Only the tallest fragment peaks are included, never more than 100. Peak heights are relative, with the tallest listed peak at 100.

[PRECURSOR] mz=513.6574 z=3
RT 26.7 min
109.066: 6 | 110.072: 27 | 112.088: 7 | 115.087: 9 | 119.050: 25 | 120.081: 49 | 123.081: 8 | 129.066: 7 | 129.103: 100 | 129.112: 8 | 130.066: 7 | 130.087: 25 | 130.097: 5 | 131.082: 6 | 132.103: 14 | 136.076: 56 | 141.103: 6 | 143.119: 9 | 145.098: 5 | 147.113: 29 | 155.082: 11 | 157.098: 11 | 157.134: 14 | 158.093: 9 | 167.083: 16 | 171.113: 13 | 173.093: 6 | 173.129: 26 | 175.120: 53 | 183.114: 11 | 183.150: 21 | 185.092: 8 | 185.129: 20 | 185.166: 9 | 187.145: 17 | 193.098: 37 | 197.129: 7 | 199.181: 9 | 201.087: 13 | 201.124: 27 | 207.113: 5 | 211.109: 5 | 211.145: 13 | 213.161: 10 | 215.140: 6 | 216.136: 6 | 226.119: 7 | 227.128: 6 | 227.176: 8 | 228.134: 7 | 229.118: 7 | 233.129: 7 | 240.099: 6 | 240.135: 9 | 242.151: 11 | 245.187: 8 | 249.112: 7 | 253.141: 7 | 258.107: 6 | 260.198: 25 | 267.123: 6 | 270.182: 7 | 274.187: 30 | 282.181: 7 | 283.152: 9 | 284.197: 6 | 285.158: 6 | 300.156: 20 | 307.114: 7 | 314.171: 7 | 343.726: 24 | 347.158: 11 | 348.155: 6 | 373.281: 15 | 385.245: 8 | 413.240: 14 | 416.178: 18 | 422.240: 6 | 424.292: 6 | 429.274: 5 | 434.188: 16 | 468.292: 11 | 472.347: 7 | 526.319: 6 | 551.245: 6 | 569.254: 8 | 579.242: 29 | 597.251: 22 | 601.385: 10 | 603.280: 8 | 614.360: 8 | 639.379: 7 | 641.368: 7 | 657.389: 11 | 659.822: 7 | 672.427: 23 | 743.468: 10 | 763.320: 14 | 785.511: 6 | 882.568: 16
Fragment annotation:
- y(1) +K, 147.11
- y(2) +L, 260.20
- y(3) +I, 373.28
- y(3)²⁺, 187.15
- y(4) +V, 472.35
- y(5) +E, 601.39
- y(6) +A, 672.43
- y(7) +L, 785.51
- y(8) +P, 882.57
- b(2) +LS, 201.12
- b(6), 657.39
- y(1)-H2O, 129.10
- y(1)-NH3, 130.09
- b(2)-H2O, 183.11
- b(4)-H2O, 424.29
- b(6)-H2O, 639.38
- a(2), 173.13
Candidate sequences:
1. LSKLQSPLAEVILK (secure)
Monoisotopic mass: 1537.9443 Da; Precursor error: +3.9 ppm; Matched intensity: 27%; Protein: Uncharacterized protein (NITMOv2_3174, A0A0K2GF39); Residues: 73-86; Observed mass: 1537.950 Da; Order not fixed by the main ion series: L1-S2, K3-S6

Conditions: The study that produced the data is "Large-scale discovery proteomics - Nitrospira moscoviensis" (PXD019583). Organism: Nitrospira moscoviensis. The sample: strain: M-1; genome: NZ_CP011801.1; material: cells; medium: NOB mineral salts medium with nitrite; setting: membrane bioreactor, steady state; extract: membrane protein fraction (DDM solubilised). The proteins had been digested by trypsin. Recorded on Q Exactive.